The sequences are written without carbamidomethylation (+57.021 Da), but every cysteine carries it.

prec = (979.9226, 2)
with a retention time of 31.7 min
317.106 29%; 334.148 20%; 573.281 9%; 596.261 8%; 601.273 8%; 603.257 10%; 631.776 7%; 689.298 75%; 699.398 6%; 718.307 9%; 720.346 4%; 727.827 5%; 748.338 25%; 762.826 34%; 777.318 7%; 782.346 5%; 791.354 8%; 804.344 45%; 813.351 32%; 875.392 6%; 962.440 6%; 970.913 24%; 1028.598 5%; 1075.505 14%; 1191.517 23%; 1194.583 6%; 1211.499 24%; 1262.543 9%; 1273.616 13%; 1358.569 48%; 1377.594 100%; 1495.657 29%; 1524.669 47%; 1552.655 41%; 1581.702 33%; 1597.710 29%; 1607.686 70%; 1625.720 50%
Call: TAAYGHFGRDDADFTWE
Confidence: 99%
Cleavages seen: 8 of 16 | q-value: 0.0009 | Order taken from the database: T1-Y4, G5-H6, G8-D11, W16-E17
Fragment assignments: 573.281: a6, 596.261: b11++, 601.273: b6, 631.776: b12++, 689.298: b13++, 720.346: a7, 748.338: b7, 762.826: b14++, 804.344: b15-H2O++, 813.351: b15++, 970.913: p-H2O++, 1191.517: b11, 1211.499: y10, 1262.543: b12, 1358.569: y11, 1377.594: b13, 1524.669: b14, 1552.655: y13, 1597.710: a15, 1607.686: b15-H2O, 1625.720: b15

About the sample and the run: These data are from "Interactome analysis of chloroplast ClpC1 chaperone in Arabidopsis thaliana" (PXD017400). The biological source of the sample is Arabidopsis thaliana. Conditions of this sample: material: rosette leaf, StrepTactin affinity eluate. Protease for the digest: trypsin. Instrument used: Q Exactive.